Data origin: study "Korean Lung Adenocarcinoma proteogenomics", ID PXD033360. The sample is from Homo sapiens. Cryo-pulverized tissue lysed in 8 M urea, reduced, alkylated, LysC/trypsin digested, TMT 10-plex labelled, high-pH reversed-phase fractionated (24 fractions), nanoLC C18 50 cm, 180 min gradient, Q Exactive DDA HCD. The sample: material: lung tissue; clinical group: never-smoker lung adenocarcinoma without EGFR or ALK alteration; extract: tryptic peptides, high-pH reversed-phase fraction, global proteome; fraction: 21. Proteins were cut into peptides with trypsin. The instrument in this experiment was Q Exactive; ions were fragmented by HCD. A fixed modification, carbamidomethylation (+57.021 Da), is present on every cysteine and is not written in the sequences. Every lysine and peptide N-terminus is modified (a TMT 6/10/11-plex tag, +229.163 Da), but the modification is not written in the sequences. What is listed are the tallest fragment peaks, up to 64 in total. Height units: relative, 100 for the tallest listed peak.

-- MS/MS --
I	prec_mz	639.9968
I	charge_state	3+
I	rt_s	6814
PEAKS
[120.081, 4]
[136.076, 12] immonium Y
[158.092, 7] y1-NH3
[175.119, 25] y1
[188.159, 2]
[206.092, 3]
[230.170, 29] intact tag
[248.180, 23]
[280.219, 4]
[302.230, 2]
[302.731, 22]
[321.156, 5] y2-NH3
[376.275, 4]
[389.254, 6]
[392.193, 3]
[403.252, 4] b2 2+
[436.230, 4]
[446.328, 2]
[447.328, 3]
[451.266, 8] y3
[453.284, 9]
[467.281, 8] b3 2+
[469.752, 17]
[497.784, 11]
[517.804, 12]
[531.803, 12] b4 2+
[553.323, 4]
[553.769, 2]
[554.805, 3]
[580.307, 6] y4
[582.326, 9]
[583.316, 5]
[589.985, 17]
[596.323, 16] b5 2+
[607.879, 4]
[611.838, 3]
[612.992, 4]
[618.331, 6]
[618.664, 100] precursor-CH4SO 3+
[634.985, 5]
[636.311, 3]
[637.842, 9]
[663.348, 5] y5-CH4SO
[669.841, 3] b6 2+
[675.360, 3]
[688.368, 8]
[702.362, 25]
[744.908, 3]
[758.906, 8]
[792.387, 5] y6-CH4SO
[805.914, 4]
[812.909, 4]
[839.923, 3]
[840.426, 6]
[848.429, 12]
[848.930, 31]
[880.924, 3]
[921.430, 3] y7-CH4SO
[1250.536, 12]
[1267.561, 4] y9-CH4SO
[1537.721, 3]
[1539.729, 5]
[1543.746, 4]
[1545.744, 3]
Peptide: KW(diox)QEEM(ox)ELYR
Conf.: probable
Lower-ranked matches: nothing close
Modifications: dioxidation on W2 and oxidation on M6
Chemical formula: C79[13C]8H134N18[15N]2O26S
Theoretical neutral mass: 1916.9708 Da
Precursor mass error: -1.2 ppm
Explained intensity: 43%
Bonds covered: 7 of 9
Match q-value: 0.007
Species: Homo sapiens